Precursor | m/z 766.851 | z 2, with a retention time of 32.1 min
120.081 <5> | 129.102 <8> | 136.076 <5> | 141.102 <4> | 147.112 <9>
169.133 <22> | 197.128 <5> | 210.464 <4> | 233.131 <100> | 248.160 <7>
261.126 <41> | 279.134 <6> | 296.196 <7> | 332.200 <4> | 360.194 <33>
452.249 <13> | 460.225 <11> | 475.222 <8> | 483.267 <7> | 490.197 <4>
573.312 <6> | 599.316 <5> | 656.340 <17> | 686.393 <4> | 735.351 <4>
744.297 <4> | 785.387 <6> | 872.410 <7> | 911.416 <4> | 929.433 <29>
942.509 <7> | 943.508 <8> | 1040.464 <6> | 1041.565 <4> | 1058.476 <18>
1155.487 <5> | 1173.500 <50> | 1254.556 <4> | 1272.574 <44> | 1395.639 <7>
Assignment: M(+15.99)IVDEGSEGFGFTK
ID confidence: near certain
Elemental formula: C67H101N15O24S
Theoretical neutral mass: 1531.6865 Da
Share of listed intensity explained: 80%
Cleavages seen: 11 of 13
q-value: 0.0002
Measured neutral mass: 1531.687 Da
Marked peaks: {"233.131": "a2", "1173.500": "y11", "1272.574": "y12", "261.126": "b2", "360.194": "b3", "929.433": "y9", "1058.476": "y10", "656.340": "y6", "452.249": "y4", "147.112": "y1", "475.222": "b4", "129.102": "y1-H2O", "872.410": "y8", "248.160": "y2", "296.196": "b3-CH4SO", "785.387": "y7", "1040.464": "y10-H2O", "197.128": "b2-CH4SO", "599.316": "y5", "120.081": "immonium F", "1155.487": "y11-H2O", "1254.556": "y12-H2O", "332.200": "a3", "911.416": "y9-H2O"}

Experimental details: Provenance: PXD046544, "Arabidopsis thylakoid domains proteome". The biological material was derived from Arabidopsis thaliana. Sample conditions: strain: Col-0; genotype: wild type; material: thylakoid stroma lamellae fraction. Proteins were digested with trypsin. Instrument = Q Exactive; fragmentation = HCD.